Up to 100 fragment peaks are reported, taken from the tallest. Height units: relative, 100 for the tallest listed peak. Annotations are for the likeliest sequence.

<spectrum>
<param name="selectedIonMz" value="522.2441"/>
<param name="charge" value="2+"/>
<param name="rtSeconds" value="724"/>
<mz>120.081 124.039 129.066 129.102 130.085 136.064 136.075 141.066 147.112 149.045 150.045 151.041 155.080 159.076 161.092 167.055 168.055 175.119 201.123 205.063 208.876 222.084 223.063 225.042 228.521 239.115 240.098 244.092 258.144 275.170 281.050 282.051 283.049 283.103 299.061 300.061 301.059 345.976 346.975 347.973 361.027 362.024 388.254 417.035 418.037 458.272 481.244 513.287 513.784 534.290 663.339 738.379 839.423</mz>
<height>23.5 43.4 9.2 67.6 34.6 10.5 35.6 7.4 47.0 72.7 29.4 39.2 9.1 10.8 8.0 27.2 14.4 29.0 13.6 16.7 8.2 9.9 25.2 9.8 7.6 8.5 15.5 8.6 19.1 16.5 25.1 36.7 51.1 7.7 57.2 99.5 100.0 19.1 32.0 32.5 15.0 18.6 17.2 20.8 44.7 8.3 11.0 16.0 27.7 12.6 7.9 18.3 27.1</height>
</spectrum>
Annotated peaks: y1 (147.112) | y2 (275.170) | y5 (534.290) | y7 (738.379) | y8 (839.423) | b2 (205.063) | y1-18 (129.102) | y1-17 (130.085) | y2-17 (258.144) | y6-18 (663.339) | b2-64 (141.066) | F immonium (120.081)
Suggested sequence: GM(+15.99)TGFSTAQK 0.99
Mods: oxidation on M2
Precursor error: -1.6 ppm
Precursor neutral mass: 1042.474 Da
Stretches of unproven order: G1-M2, G4-F5, S6-A8

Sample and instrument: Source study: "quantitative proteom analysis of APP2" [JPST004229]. The sample was prepared from Arabidopsis thaliana. The peptides come from proteins digested with trypsin. Precursors were fragmented using HCD; instrument: Orbitrap Exploris 480.